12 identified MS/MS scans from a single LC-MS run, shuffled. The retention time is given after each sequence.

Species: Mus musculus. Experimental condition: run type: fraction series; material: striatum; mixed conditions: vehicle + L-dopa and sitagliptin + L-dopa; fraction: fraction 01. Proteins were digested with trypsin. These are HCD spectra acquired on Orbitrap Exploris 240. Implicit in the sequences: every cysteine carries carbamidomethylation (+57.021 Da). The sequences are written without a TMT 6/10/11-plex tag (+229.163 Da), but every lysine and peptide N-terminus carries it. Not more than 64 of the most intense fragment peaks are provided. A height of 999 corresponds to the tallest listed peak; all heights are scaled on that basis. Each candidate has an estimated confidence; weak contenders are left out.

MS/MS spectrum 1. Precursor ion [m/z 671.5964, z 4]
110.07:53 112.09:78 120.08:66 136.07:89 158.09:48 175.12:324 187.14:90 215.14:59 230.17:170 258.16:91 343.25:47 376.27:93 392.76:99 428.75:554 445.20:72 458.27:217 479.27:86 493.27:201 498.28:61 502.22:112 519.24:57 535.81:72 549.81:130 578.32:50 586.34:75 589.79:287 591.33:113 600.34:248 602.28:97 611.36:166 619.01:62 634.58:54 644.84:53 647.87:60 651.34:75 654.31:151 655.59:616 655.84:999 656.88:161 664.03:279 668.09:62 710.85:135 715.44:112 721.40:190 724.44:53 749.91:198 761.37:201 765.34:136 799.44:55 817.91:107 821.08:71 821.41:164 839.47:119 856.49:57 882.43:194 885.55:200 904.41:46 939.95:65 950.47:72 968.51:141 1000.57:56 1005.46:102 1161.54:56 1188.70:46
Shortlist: {"ERLLDELTLEGVTRYM[+15.9949]QSER": "confident"}
Ion assignments:
* 175.12 = y1
* 519.24 = y4
* 258.16 = b2²⁺
* 856.49 = b5
* 428.75 = b5²⁺
* 493.27 = b6²⁺
* 549.81 = b7²⁺
* 600.34 = b8²⁺
* 656.88 = b9²⁺
* 721.40 = b10²⁺
* 749.91 = b11²⁺
* 799.44 = b12²⁺
* 619.01 = b14³⁺
* 158.09 = y1-NH3
* 502.22 = y4-NH3
* 602.28 = y5-CH4SO
* 765.34 = y6-CH4SO
* 498.28 = b2-NH3
* 611.36 = b3-NH3
* 724.44 = b4-NH3
* 839.47 = b5-NH3
* 968.51 = b6-NH3
* 591.33 = b8-H2O²⁺
* 647.87 = b9-H2O²⁺
* 655.59 = precursor-CH4SO⁴⁺
* 112.09 = Imm-R-NH3
* 136.07 = Imm-Y
* 230.17 = whole tag
* 655.84 = precursor-CH4SO⁴⁺ M+1
Retention time: 74.7 min

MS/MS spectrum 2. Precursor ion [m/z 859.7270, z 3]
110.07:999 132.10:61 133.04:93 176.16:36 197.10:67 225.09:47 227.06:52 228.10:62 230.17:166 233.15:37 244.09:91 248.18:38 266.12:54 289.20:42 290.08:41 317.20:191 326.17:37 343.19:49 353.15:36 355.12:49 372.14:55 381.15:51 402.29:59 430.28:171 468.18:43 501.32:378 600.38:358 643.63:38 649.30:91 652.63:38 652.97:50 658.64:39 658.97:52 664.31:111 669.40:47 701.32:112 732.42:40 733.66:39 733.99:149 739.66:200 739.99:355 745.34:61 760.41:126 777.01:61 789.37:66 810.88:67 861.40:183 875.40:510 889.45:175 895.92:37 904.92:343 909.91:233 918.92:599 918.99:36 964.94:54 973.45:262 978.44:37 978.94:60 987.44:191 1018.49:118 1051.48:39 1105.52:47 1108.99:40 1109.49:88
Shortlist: {"SLAVCEESSARSGGESHQDQTL": "confident"}
Ion assignments:
* 132.10 = y1
* 233.15 = y2
* 317.20 = b1
* 430.28 = b2
* 501.32 = b3
* 600.38 = b4
* 760.41 = b5
* 889.45 = b6
* 1018.49 = b7
* 1105.52 = b8
* 810.88 = b14²⁺
* 875.40 = b15²⁺
* 918.92 = b16²⁺
* 987.44 = b17²⁺
* 1051.48 = b18²⁺
* 1108.99 = b19²⁺
* 343.19 = y3-H2O
* 909.91 = b16-H2O²⁺
* 978.44 = b17-H2O²⁺
* 978.94 = b17-NH3²⁺
* 289.20 = a1
* 402.29 = a2
* 732.42 = a5
* 197.10 = int SH-CO
* 225.09 = int SH
* 244.09 = int QD
* 266.12 = int HQ
* 290.08 = int CE
* 353.15 = int SHQ
* 372.14 = int QDQ
* 381.15 = int HQD
* 468.18 = int SHQD
* 110.07 = Imm-H
* 133.04 = Imm-C(cam)
* 230.17 = whole tag
* 1109.49 = b19²⁺ M+1
Retention time: 36.2 min

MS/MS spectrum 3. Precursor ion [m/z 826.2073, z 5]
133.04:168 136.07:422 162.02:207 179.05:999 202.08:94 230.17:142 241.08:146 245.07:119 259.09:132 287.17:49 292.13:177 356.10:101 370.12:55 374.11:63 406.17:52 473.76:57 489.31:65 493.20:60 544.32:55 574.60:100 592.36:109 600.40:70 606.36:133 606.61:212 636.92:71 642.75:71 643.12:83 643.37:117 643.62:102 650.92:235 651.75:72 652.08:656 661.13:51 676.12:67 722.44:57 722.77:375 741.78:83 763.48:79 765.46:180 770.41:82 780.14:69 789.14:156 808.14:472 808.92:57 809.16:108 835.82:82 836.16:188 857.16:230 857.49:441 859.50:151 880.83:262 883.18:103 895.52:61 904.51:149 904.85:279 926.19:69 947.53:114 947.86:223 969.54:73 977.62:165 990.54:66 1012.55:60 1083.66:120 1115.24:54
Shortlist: {"KKSPATPQAKPDGAAGM[+15.9949]AAEEEEDEYSGGLC": "confident"}
Ion assignments:
* 179.05 = y1
* 292.13 = y2
* 406.17 = y4
* 493.20 = y5
* 600.40 = b5²⁺
* 650.92 = b6²⁺
* 763.48 = b8²⁺
* 977.62 = b10²⁺
* 652.08 = b10³⁺
* 1083.66 = b12²⁺
* 722.77 = b12³⁺
* 741.78 = b13³⁺
* 765.46 = b14³⁺
* 789.14 = b15³⁺
* 808.14 = b16³⁺
* 857.16 = b17³⁺
* 880.83 = b18³⁺
* 904.51 = b19³⁺
* 947.53 = b20³⁺
* 990.54 = b21³⁺
* 202.08 = int SGG
* 241.08 = int EE-H2O
* 245.07 = int ED
* 259.09 = int EE
* 356.10 = int EED-H2O
* 374.11 = int EED
* 133.04 = Imm-C(cam)
* 136.07 = Imm-Y
* 230.17 = whole tag
* 857.49 = b17³⁺ M+1
* 904.85 = b19³⁺ M+1
* 947.86 = b20³⁺ M+1
Retention time: 52.0 min

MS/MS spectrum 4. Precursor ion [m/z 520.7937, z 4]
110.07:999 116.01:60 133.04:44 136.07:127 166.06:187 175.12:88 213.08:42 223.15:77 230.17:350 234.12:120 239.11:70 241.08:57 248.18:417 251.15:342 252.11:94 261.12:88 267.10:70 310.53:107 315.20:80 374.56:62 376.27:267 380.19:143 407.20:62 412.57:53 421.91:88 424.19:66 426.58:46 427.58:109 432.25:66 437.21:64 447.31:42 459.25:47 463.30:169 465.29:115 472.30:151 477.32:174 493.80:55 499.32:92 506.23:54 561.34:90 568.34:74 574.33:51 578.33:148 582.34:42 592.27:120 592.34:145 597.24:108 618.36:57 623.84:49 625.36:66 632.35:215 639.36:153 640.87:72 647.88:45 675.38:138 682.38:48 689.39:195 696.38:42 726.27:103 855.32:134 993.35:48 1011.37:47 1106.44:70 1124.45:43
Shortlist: {"RKADGYNQPDTK": "confident"}
Ion assignments:
* 376.27 = y1
* 477.32 = y2
* 592.34 = y3
* 689.39 = y4
* 465.29 = b4²⁺
* 310.53 = b4³⁺
* 493.80 = b5²⁺
* 632.35 = b7²⁺
* 421.91 = b7³⁺
* 696.38 = b8²⁺
* 574.33 = y3-H2O
* 623.84 = b7-NH3²⁺
* 136.07 = Imm-Y
* 230.17 = whole tag
Retention time: 20.0 min

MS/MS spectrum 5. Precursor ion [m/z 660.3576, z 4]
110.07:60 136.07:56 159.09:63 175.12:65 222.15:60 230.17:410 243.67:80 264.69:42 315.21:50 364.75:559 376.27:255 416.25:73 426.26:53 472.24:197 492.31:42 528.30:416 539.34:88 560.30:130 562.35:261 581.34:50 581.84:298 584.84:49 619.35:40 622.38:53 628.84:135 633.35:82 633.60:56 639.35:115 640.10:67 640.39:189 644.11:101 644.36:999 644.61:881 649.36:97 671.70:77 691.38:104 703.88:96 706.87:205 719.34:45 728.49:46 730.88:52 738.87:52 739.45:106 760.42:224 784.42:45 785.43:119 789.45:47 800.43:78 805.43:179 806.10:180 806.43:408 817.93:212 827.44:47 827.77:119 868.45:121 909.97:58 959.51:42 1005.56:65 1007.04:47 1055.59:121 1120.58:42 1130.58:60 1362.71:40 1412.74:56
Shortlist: {"GRLTVM[+15.9949]TDLEDKNEWK": "confident"}
Ion assignments:
* 376.27 = y1
* 562.35 = y2
* 691.38 = y3
* 805.43 = y4
* 581.84 = y5²⁺
* 639.35 = y6²⁺
* 703.88 = y7²⁺
* 760.42 = y8²⁺
* 817.93 = y9²⁺
* 868.45 = y10²⁺
* 222.15 = b2²⁺
* 560.30 = b8²⁺
* 738.87 = b11²⁺
* 426.26 = b2-NH3
* 539.34 = b3-NH3
* 640.39 = b4-NH3
* 739.45 = b5-NH3
* 1055.59 = b8-CH4SO
* 1412.74 = b11-CH4SO
* 644.36 = precursor-CH4SO⁴⁺
* 159.09 = Imm-W
* 230.17 = whole tag
* 644.61 = precursor-CH4SO⁴⁺ M+1
Retention time: 56.2 min

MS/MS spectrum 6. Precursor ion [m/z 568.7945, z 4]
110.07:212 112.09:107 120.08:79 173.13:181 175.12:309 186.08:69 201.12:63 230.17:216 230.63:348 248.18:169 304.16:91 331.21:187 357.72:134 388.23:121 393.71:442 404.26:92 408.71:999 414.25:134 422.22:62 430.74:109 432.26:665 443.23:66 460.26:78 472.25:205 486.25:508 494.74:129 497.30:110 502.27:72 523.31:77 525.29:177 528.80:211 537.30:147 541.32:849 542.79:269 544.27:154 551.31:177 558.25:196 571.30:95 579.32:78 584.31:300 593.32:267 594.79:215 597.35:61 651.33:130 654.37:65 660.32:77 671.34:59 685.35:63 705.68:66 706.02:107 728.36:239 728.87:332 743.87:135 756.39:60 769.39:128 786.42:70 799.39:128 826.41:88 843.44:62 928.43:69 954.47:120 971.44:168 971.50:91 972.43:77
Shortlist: {"VREGDGQLTVGDAGLDRER": "confident"}
Ion assignments:
* 175.12 = y1
* 304.16 = y2
* 460.26 = y3
* 230.63 = y3²⁺
* 408.71 = y7²⁺
* 494.74 = y9²⁺
* 544.27 = y10²⁺
* 594.79 = y11²⁺
* 651.33 = y12²⁺
* 743.87 = y14²⁺
* 786.42 = b5
* 393.71 = b5²⁺
* 843.44 = b6
* 422.22 = b6²⁺
* 971.50 = b7
* 486.25 = b7²⁺
* 542.79 = b8²⁺
* 593.32 = b9²⁺
* 728.87 = b12²⁺
* 443.23 = y3-NH3
* 558.25 = y4-NH3
* 671.34 = y5-NH3
* 728.36 = y6-NH3
* 799.39 = y7-NH3
* 971.44 = y9-NH3
* 597.35 = b3-NH3
* 654.37 = b4-NH3
* 769.39 = b5-NH3
* 826.41 = b6-NH3
* 954.47 = b7-NH3
* 584.31 = b9-H2O²⁺
* 173.13 = int TV-CO
* 186.08 = int GQ
* 201.12 = int TV
* 112.09 = Imm-R-NH3
* 230.17 = whole tag
Retention time: 35.8 min

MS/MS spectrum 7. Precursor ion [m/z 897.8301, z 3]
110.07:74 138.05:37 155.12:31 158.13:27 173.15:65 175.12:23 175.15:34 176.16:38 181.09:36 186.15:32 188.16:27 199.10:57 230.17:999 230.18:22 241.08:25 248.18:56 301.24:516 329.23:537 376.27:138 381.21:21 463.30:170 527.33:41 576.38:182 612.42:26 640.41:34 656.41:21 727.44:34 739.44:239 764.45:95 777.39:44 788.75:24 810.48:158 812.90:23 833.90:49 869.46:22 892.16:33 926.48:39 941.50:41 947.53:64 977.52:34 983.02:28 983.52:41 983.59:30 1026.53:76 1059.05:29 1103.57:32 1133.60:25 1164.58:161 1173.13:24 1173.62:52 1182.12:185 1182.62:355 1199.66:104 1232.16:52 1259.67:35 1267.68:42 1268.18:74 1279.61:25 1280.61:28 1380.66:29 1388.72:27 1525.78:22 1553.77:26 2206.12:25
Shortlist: {"VPTISINKTDGCHAYLSK": "confident"}
Ion assignments:
* 376.27 = y1
* 463.30 = y2
* 576.38 = y3
* 739.44 = y4
* 810.48 = y5
* 947.53 = y6
* 1164.58 = y8
* 1279.61 = y9
* 1380.66 = y10
* 869.46 = y11²⁺
* 926.48 = y12²⁺
* 983.02 = y13²⁺
* 1026.53 = y14²⁺
* 1133.60 = y16²⁺
* 1182.12 = y17²⁺
* 329.23 = b1
* 527.33 = b3
* 640.41 = b4
* 727.44 = b5
* 656.41 = b8²⁺
* 764.45 = b10²⁺
* 941.50 = b13²⁺
* 1173.13 = y17-H2O²⁺
* 1173.62 = y17-NH3²⁺
* 301.24 = a1
* 612.42 = a4
* 892.16 = precursor-NH3³⁺
* 181.09 = int PT-H2O
* 199.10 = int PT
* 110.07 = Imm-H
* 230.17 = whole tag
* 983.52 = y13²⁺ M+1
* 1182.62 = y17²⁺ M+1
* 1280.61 = y9 M+1
Retention time: 60.7 min

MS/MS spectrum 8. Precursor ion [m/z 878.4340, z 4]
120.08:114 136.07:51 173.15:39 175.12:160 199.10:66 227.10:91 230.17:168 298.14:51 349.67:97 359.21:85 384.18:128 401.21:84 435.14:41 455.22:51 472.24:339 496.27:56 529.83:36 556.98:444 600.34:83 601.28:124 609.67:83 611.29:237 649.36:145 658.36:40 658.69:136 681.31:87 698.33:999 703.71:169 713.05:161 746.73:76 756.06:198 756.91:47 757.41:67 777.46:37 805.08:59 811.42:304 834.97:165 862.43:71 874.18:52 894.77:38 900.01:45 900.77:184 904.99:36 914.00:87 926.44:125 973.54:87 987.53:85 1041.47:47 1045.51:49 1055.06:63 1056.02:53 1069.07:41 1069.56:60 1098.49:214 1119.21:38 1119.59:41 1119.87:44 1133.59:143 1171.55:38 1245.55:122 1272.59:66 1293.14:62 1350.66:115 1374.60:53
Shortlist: {"EHDVKKEDGTFYEFGDDIPEAPER": "confident"}
Ion assignments:
* 175.12 = y1
* 401.21 = y3
* 472.24 = y4
* 601.28 = y5
* 698.33 = y6
* 349.67 = y6²⁺
* 811.42 = y7
* 926.44 = y8
* 1041.47 = y9
* 1098.49 = y10
* 1245.55 = y11
* 1374.60 = y12
* 359.21 = b1
* 496.27 = b2
* 611.29 = b3
* 777.46 = b7²⁺
* 834.97 = b8²⁺
* 556.98 = b8³⁺
* 914.00 = b10²⁺
* 609.67 = b10³⁺
* 987.53 = b11²⁺
* 658.69 = b11³⁺
* 1069.07 = b12²⁺
* 713.05 = b12³⁺
* 1133.59 = b13²⁺
* 756.06 = b13³⁺
* 805.08 = b14³⁺
* 1293.14 = b16²⁺
* 862.43 = b16³⁺
* 1350.66 = b17²⁺
* 900.77 = b17³⁺
* 384.18 = y3-NH3
* 455.22 = y4-NH3
* 681.31 = y6-NH3
* 904.99 = b10-H2O²⁺
* 874.18 = precursor-NH3⁴⁺
* 199.10 = int PE-CO
* 227.10 = int PE
* 298.14 = int PEA
* 435.14 = int FGDD
* 120.08 = Imm-F
* 136.07 = Imm-Y
* 230.17 = whole tag
* 1069.56 = b12²⁺ M+1
Retention time: 59.9 min

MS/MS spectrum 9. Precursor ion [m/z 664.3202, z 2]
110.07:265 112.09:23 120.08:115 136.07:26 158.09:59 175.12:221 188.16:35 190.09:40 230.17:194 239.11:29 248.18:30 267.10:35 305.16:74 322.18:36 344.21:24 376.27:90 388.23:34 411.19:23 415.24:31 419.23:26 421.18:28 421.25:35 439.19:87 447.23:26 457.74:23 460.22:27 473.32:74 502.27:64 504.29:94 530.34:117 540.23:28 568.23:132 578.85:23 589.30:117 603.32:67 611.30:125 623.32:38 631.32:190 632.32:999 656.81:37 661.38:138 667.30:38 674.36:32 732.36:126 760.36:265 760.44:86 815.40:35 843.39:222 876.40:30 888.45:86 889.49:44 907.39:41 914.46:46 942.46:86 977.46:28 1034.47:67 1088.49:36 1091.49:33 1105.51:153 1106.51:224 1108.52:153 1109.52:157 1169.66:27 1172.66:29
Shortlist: {"GTNEEM[+15.9949]VFR": "confident"}
Ion assignments:
* 175.12 = y1
* 322.18 = y2
* 421.25 = y3
* 388.23 = b2
* 502.27 = b3
* 631.32 = b4
* 760.36 = b5
* 907.39 = b6
* 158.09 = y1-NH3
* 305.16 = y2-NH3
* 504.29 = y4-CH4SO
* 876.40 = y7-CH4SO
* 977.46 = y8-CH4SO
* 843.39 = b6-CH4SO
* 942.46 = b7-CH4SO
* 603.32 = a4
* 732.36 = a5
* 632.32 = precursor-CH4SO²⁺
* 112.09 = Imm-R-NH3
* 120.08 = Imm-F
* 230.17 = whole tag
Retention time: 31.5 min

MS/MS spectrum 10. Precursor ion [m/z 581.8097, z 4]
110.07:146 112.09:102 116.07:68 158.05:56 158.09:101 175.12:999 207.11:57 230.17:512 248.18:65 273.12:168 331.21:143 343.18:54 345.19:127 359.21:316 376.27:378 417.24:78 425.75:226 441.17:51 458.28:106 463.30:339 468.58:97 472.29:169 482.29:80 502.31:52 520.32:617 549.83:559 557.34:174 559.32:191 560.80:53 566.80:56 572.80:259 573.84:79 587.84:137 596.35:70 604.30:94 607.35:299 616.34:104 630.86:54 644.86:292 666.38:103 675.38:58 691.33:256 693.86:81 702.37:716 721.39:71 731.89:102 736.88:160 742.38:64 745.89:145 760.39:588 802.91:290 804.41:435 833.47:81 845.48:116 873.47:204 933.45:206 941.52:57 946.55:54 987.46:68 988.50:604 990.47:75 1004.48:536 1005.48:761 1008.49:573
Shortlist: {"DLVHRLPGGNNSNNSGSK": "confident"}
Ion assignments:
* 376.27 = y1
* 463.30 = y2
* 520.32 = y3
* 607.35 = y4
* 721.39 = y5
* 345.19 = b1
* 458.28 = b2
* 557.34 = b3
* 425.75 = b5²⁺
* 482.29 = b6²⁺
* 587.84 = b9²⁺
* 644.86 = b10²⁺
* 502.31 = y3-H2O
* 833.47 = b5-NH3
* 417.24 = b5-NH3²⁺
* 946.55 = b6-NH3
* 736.88 = b12-NH3²⁺
* 110.07 = Imm-H
* 112.09 = Imm-R-NH3
* 230.17 = whole tag
Retention time: 32.2 min

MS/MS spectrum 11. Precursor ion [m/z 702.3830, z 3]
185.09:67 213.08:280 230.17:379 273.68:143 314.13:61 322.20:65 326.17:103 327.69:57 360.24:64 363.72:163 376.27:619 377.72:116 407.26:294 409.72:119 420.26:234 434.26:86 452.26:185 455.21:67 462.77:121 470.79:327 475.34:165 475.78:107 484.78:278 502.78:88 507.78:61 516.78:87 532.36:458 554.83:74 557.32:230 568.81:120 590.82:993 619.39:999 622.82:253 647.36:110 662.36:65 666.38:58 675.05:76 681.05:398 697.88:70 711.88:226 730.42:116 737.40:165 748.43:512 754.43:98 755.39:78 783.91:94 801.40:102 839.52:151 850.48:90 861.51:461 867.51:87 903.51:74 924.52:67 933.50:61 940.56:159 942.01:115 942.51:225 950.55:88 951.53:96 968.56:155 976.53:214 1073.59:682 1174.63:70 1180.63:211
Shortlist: {"SRTPM[+15.9949]ITPDLESGVK": "confident"}
Ion assignments:
* 376.27 = y1
* 475.34 = y2
* 532.36 = y3
* 619.39 = y4
* 748.43 = y5
* 861.51 = y6
* 976.53 = y7
* 1073.59 = y8
* 1174.63 = y9
* 409.72 = b5²⁺
* 516.78 = b7²⁺
* 622.82 = b9²⁺
* 730.42 = y5-H2O
* 557.32 = b3-NH3
* 327.69 = b4-NH3²⁺
* 754.43 = b5-CH4SO
* 801.40 = b5-NH3
* 867.51 = b6-CH4SO
* 968.56 = b7-CH4SO
* 507.78 = b7-H2O²⁺
* 1180.63 = b9-CH4SO
* 681.05 = precursor-CH4SO³⁺
* 185.09 = int PD-CO
* 213.08 = int PD
* 314.13 = int TPD
* 326.17 = int PDL
* 455.21 = int PDLE
* 230.17 = whole tag
Retention time: 50.7 min

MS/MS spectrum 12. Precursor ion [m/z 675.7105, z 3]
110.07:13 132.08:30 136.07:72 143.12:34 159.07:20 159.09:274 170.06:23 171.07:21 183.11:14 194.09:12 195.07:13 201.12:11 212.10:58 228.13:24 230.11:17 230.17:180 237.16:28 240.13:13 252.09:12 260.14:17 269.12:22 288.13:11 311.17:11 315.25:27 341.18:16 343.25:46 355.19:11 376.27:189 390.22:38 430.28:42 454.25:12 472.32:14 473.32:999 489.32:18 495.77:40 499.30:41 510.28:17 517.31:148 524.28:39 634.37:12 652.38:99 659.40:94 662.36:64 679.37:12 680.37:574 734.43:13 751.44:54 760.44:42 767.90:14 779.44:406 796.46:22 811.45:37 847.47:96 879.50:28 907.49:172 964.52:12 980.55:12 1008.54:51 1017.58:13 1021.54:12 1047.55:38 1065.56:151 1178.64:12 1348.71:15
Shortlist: {"ISSYVQTGISTWPK": "confident"}
Ion assignments:
* 376.27 = y1
* 473.32 = y2
* 237.16 = y2²⁺
* 659.40 = y3
* 760.44 = y4
* 847.47 = y5
* 1017.58 = y7
* 343.25 = b1
* 430.28 = b2
* 517.31 = b3
* 680.37 = b4
* 779.44 = b5
* 907.49 = b6
* 1008.54 = b7
* 1065.56 = b8
* 1178.64 = b9
* 499.30 = b3-H2O
* 662.36 = b4-H2O
* 1047.55 = b8-H2O
* 1348.71 = b11-H2O
* 315.25 = a1
* 489.32 = a3
* 652.38 = a4
* 751.44 = a5
* 879.50 = a6
* 980.55 = a7
* 159.07 = int TG
* 183.11 = int IS-H2O
* 201.12 = int IS
* 212.10 = int QT-H2O
* 228.13 = int VQ
* 230.11 = int QT
* 260.14 = int TW-CO
* 288.13 = int TW
* 136.07 = Imm-Y
* 159.09 = Imm-W
* 230.17 = whole tag
Retention time: 84.8 min